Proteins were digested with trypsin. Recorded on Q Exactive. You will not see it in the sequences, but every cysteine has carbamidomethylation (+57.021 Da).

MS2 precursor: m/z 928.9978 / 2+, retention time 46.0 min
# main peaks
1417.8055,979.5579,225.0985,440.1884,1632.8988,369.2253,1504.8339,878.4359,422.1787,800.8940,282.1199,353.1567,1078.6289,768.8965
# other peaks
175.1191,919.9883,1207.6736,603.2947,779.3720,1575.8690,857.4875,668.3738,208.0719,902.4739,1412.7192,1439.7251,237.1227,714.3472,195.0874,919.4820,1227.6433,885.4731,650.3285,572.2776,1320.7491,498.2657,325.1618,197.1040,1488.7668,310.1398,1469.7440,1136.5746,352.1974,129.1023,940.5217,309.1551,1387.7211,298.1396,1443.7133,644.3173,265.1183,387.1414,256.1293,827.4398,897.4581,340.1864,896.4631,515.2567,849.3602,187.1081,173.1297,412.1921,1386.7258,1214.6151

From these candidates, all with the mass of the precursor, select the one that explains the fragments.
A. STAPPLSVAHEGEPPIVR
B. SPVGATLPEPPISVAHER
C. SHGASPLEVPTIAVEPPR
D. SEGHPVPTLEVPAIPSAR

Choice C (SHGASPLEVPTIAVEPPR). For the b and y ions, the match counts are 2 for A, 2 for B, 21 for C and 2 for D.

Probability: 99%
Peak assignments:
  175.1191 y1
  369.2253 y3
  498.2657 y4
  668.3738 y6
  979.5579 y9
  1078.6289 y10
  1207.6736 y11
  1320.7491 y12
  1417.8055 y13
  1504.8339 y14
  1575.8690 y15
  1632.8988 y16
  885.4731 y17++
  225.0985 b2
  282.1199 b3
  353.1567 b4
  440.1884 b5
  650.3285 b7
  779.3720 b8
  878.4359 b9
  1488.7668 b15
  352.1974 y3-NH3
  422.1787 b5-H2O
  197.1040 a2
  325.1618 a4
  412.1921 a5
  919.9883 parent-H2O++
  195.0874 int(HG)
  256.1293 int(ASP)
  340.1864 int(PLE)